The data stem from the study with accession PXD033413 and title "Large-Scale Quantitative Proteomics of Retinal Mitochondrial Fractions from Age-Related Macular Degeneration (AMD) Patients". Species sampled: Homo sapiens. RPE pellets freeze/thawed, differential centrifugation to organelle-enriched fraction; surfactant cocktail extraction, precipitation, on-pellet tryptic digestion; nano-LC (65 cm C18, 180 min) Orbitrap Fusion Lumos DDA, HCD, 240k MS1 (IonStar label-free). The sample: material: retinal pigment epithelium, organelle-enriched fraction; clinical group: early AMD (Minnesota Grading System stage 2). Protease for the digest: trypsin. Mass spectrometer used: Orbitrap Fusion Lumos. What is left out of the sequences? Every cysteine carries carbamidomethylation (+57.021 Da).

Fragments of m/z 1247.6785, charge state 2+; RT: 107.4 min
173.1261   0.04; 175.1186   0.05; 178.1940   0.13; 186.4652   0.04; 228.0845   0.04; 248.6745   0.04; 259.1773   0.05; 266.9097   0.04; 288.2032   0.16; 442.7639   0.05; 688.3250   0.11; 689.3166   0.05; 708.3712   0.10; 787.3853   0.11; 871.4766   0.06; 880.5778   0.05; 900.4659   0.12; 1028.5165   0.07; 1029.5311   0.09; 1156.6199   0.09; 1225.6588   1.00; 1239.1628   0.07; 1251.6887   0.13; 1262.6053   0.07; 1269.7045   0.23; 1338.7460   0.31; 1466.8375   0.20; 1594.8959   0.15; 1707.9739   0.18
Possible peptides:
  SLKDEDVLQKLPVGTTATLYFR (90%)
Formula: C113H184N28O35 | Explained intensity: 79% | Bond coverage: 9 of 21 | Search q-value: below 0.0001 | Protein match: Very-long-chain enoyl-CoA reductase (TECR, Q9NZ01) | Residues: 58-79 | Species: Homo sapiens
Assigned peaks:
y1 +R: 175.1186
y7: 871.4766
y9 +GT: 1029.5311
y11 +PV: 1225.6588
y12 +L: 1338.7460
y13 +K: 1466.8375
y14 +Q: 1594.8959
y15 +L: 1707.9739
b6: 688.3250
b7 +V: 787.3853
b8 +L: 900.4659
b9 +Q: 1028.5165
b10 +K: 1156.6199
b11 +L: 1269.7045
b11-H2O: 1251.6887
a2: 173.1261
parent-NH3 2+: 1239.1628